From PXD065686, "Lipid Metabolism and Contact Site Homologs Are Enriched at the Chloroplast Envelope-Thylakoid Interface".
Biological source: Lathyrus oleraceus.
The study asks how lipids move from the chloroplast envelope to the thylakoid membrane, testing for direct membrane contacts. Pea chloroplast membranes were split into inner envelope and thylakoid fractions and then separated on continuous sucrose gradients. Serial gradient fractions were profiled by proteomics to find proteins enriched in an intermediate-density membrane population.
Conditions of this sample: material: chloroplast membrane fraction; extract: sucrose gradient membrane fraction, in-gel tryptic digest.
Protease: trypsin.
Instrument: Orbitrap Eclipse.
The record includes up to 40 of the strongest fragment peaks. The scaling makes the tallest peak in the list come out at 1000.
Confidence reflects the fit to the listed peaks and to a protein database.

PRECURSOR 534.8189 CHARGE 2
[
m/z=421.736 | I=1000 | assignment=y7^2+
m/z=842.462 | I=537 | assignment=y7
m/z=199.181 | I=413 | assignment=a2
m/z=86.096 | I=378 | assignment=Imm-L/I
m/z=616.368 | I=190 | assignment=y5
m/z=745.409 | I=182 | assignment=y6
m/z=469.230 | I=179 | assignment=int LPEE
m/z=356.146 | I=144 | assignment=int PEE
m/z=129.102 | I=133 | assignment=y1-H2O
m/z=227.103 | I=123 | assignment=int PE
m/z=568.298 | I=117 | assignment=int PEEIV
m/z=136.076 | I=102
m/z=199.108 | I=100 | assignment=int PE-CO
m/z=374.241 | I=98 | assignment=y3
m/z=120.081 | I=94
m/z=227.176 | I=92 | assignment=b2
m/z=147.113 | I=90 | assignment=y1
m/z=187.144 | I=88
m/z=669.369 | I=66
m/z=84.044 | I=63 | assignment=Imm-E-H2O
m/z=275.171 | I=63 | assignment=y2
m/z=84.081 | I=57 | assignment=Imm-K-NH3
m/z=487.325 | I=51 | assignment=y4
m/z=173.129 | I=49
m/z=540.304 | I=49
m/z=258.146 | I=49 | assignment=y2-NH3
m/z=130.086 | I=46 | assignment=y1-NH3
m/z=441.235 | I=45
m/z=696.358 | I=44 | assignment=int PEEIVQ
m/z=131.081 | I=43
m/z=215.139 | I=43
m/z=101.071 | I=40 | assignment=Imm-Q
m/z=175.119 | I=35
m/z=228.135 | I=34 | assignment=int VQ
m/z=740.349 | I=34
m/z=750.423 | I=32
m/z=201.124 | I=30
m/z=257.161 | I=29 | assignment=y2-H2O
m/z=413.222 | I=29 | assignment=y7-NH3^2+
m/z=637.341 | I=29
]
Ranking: {"LLPEEIVQK": 0.99}
Precursor error: +0.5 ppm; From protein: Amine oxidase domain-containing protein (KIW84_040008, A0A9D4X8V3); Organism: Pisum sativum; Neutral mass: 1067.623 Da; Residues the ladder does not order: none